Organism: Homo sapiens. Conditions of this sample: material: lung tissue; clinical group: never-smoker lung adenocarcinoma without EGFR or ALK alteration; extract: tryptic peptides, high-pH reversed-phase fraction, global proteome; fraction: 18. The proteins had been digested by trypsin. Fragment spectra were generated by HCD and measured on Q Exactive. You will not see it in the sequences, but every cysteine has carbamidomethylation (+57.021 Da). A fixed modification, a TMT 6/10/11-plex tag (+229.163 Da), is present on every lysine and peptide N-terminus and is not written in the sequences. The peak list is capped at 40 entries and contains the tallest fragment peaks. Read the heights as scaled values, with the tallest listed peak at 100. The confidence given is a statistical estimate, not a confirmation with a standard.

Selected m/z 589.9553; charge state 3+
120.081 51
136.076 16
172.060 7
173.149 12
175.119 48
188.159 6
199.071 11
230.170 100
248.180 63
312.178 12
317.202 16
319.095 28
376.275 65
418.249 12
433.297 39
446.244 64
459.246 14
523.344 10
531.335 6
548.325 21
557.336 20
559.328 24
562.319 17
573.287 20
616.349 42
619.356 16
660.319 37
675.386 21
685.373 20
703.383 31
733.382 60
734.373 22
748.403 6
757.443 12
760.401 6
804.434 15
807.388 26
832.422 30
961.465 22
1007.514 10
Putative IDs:
#1 SEIGSEEFSNFHR, secure
Intensity explained: 58%
Backbone bonds with an ion: 12 of 12
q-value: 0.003
Specificity: one end was not made by the enzyme
Assigned peaks:
120.081 51 Imm-F
136.076 16 none
172.060 7 none
173.149 12 none
175.119 48 y1
188.159 6 none
199.071 11 none
230.170 100 whole tag
248.180 63 none
312.178 12 y2
317.202 16 b1
319.095 28 none
376.275 65 none
418.249 12 a2
433.297 39 none
446.244 64 b2
459.246 14 y3
523.344 10 none
531.335 6 a3
548.325 21 none
557.336 20 none
559.328 24 b3
562.319 17 none
573.287 20 y4
616.349 42 b4
619.356 16 none
660.319 37 y5
675.386 21 a5
685.373 20 b5-H2O
703.383 31 b5
733.382 60 none
734.373 22 none
748.403 6 none
757.443 12 none
760.401 6 none
804.434 15 a6
807.388 26 y6
832.422 30 b6
961.465 22 b7
1007.514 10 none